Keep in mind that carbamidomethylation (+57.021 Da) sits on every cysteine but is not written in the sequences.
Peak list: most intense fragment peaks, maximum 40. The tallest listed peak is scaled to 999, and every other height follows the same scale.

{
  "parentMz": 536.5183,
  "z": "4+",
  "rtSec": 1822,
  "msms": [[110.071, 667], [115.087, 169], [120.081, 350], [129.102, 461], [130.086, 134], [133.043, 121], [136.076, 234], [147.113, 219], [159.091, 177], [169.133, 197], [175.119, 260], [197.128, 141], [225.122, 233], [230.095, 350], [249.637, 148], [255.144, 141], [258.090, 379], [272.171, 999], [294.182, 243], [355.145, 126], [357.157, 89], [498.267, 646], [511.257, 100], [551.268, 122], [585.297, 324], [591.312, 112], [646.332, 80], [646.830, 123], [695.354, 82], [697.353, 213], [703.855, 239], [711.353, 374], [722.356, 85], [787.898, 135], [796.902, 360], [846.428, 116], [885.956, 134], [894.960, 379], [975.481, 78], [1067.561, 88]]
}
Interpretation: PPCPVWASRLQEHSPEPR
Assignment confidence: firm, 99%
Elemental formula: C94H143N29O27S | Theoretical neutral mass: 2142.0429 Da | Share of listed intensity explained: 72% | Bonds covered: 10 of 17 | Observed mass: 2142.044 Da
Explained peaks:
| m/z | ion |
|---|---|
| 175.119 | y1 |
| 272.171 | y2 |
| 498.267 | y4 |
| 249.637 | y4(2+) |
| 585.297 | y5 |
| 722.356 | y6 |
| 703.855 | y12(2+) |
| 796.902 | y13(2+) |
| 846.428 | y14(2+) |
| 894.960 | y15(2+) |
| 355.145 | b3 |
| 551.268 | b5 |
| 646.830 | b11(2+) |
| 711.353 | b12(2+) |
| 255.144 | y2-17 |
| 695.354 | y12-17(2+) |
| 787.898 | y13-18(2+) |
| 885.956 | y15-18(2+) |
| 169.133 | int. PV-28 |
| 197.128 | int. PV |
| 230.095 | int. PC-28 |
| 258.090 | int. PC |
| 357.157 | int. CPV |
| 110.071 | imm. H |
| 133.043 | imm. C(cam) |
| 159.091 | imm. W |

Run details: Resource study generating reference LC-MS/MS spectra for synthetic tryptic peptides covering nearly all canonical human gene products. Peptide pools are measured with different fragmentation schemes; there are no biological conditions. Experimental condition: run type: standard. Peptide fragmentation: HCD. These are synthetic peptides, not a digest.